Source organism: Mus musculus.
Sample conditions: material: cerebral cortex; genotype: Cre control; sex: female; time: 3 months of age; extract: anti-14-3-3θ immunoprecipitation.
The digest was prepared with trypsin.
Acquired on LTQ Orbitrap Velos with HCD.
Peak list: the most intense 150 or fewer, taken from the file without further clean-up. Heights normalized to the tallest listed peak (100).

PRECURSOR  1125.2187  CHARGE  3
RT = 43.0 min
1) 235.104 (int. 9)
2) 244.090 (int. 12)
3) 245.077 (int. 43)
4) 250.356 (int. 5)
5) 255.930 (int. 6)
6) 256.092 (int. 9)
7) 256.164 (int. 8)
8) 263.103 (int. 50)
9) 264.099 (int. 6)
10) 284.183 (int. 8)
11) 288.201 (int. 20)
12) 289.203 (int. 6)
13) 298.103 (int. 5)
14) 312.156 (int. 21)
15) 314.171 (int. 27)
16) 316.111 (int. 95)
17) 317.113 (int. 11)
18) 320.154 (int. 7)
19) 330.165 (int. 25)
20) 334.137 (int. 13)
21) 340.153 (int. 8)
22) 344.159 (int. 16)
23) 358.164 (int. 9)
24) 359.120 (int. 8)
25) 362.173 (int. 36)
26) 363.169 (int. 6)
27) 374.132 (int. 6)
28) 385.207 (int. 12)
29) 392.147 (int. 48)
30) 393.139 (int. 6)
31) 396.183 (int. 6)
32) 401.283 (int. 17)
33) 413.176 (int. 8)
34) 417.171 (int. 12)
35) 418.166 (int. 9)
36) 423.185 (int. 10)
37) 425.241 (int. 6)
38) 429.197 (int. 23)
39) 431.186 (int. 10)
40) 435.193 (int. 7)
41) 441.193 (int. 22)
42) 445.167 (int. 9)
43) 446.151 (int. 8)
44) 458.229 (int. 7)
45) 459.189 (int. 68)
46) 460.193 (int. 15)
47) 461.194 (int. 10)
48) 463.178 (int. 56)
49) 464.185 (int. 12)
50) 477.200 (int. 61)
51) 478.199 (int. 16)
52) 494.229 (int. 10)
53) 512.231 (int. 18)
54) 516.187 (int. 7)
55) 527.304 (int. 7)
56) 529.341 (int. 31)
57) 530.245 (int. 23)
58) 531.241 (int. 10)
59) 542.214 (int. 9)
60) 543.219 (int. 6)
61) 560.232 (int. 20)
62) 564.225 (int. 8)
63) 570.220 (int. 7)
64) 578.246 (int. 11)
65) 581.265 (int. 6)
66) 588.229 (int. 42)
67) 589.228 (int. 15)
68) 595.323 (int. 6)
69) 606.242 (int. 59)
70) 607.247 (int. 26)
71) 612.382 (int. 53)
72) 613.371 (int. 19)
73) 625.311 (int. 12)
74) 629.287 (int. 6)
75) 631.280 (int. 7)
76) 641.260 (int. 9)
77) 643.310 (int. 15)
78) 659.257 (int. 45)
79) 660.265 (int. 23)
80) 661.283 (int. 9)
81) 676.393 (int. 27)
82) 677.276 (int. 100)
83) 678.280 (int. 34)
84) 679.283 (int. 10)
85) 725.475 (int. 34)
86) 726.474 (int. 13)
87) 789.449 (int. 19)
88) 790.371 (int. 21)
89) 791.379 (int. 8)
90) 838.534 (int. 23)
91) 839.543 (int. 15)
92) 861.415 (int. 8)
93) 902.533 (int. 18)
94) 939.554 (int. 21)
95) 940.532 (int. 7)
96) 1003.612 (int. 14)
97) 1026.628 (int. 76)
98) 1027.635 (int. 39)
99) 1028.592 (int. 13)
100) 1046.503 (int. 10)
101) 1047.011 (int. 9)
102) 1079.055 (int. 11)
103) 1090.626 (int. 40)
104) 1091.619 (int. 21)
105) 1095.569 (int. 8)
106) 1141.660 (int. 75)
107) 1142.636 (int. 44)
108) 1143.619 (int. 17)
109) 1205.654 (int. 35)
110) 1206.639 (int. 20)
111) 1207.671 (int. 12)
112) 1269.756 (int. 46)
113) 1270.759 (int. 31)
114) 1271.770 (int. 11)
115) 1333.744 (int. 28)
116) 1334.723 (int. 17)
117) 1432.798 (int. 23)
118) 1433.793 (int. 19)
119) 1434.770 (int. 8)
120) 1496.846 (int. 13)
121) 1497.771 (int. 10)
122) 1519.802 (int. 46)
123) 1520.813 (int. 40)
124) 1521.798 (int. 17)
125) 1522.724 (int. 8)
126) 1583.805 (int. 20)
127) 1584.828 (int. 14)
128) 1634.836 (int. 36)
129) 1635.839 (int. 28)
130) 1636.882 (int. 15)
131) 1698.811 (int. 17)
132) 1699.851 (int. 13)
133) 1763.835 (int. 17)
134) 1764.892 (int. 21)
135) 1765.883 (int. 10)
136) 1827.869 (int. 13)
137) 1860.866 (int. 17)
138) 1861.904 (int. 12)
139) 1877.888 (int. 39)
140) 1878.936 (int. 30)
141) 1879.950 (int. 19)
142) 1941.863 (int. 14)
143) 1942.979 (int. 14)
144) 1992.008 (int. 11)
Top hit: (ac)-TAFDEAIAELDTLNEDSYKDSTLIM(ox)QLLR
Confidence: 90%
Modified residues: acetylation on the N-terminus and oxidation on M25
Molecular formula: C146H233N35O54S
Mass error: +1.8 ppm
Share of listed intensity explained: 54%
Source protein: 14-3-3 protein theta (Ywhaq, P68254)
Protein positions: 194-222
Organism: Mus musculus
Neutral mass: 3372.634 Da
Order not fixed by the main ion series: T1-F3, E9-Y18, L28-R29
Fragment matches: 256.16: AIA internal, 288.20: y2, 289.20: y2 iso1, 298.10: DEA-H2O internal, 312.16: LDT-H2O internal, 314.17: EAI internal, 316.11: DEA internal, 317.11: DEA internal iso1, 330.17: LDT internal, 334.14: AFD internal, 344.16: b3-H2O, 359.12: NED internal, 362.17: b3, 374.13: FDE-H2O internal, 385.21: EAIA internal, 392.15: FDE internal, 401.28: y3, 429.20: DEAI internal, 446.15: NEDS internal, 459.19: b4-H2O, 460.19: b4-H2O iso1, 461.19: b4-H2O iso2, 463.18: AFDE internal, 464.19: AFDE internal iso1, 477.20: b4, 478.20: b4 iso1, 529.34: y4, 578.25: a5, 588.23: b5-H2O, 589.23: b5-H2O iso1, 606.24: b5, 607.25: b5 iso1, 612.38: y5-CH4SO, 659.26: b6-H2O, 660.27: b6-H2O iso1, 676.39: y5, 677.28: b6, 678.28: b6 iso1, 679.28: b6 iso2, 789.45: y6, 790.37: b7, 791.38: b7 iso1, 861.42: b8, 902.53: y7, 1003.61: y8, 1026.63: y9-CH4SO, 1027.64: y9-CH4SO iso1, 1090.63: y9, 1141.66: y10-CH4SO, 1205.65: y10, 1269.76: y11-CH4SO, 1270.76: y11-CH4SO iso1, 1271.77: y11-CH4SO iso2, 1333.74: y11